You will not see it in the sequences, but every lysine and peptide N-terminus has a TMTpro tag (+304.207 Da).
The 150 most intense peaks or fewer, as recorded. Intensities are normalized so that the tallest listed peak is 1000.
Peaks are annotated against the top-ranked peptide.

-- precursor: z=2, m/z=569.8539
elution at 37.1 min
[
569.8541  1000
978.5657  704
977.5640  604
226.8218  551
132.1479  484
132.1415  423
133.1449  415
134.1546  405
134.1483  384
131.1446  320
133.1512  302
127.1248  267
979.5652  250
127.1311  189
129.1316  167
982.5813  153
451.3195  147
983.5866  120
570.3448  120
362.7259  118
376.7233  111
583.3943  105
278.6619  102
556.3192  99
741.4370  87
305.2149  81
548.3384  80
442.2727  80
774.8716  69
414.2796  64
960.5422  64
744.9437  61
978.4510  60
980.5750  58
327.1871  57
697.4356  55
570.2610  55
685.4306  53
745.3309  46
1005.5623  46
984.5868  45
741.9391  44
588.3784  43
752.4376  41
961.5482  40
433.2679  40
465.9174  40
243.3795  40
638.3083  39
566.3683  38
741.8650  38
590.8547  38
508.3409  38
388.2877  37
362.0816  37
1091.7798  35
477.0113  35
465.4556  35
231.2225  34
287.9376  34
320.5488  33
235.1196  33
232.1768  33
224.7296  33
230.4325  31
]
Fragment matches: 583.3943 y5, 697.4356 y6, 442.2727 b1, 556.3192 b2, 752.4376 b4, 376.7233 b4++, 433.2679 b5++, 566.3683 y5-NH3, 414.2796 a1, 569.8541 precursor++, 305.2149 whole tag, 127.1248 reporter, 127.1311 reporter, 129.1316 reporter, 131.1446 reporter, 132.1415 reporter, 132.1479 reporter, 133.1449 reporter, 133.1512 reporter, 134.1483 reporter, 134.1546 reporter
Candidates:
1. HNPVLVR (0.90)
Formula: C45[13C]7H88N14[15N]2O12
Calculated mass: 1137.6943 Da
Mass error: -0.9 ppm
Cleavages seen: 4 of 6

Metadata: Protein cleavage by trypsin. Measured on Orbitrap Fusion Lumos.